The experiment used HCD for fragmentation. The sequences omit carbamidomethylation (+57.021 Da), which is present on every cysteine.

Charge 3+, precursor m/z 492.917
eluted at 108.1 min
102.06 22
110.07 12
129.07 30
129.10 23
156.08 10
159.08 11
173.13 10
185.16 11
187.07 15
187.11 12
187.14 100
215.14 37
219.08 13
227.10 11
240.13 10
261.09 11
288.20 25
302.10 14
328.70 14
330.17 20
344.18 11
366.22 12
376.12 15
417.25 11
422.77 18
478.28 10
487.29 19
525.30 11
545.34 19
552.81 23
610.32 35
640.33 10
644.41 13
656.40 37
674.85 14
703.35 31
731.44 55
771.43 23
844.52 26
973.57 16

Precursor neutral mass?
Computed: 1475.729 Da. Method: (m/z − 1.00728) × 3.

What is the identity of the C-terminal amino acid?
R (arginine).

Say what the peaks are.
Imm-E 102.06, b2 129.07, int GE-CO 159.08, int GE 187.07, int SV 187.11, int ME 261.09, y2 288.20, int GED 302.10, int EIS 330.17, y6(2+) 366.22, int EDM 376.12, y3 417.25, y7(2+) 422.77, y8-H2O(2+) 478.28, y8(2+) 487.29, y4 545.34, y9(2+) 552.81, y10(2+) 610.32, y5 644.41, y11(2+) 674.85, y12(2+) 703.35, y6 731.44, y7 844.52, y8 973.57

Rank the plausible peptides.
AGEDMEISVKELR
Est. probability: 0.99
Lower-ranked matches: n/a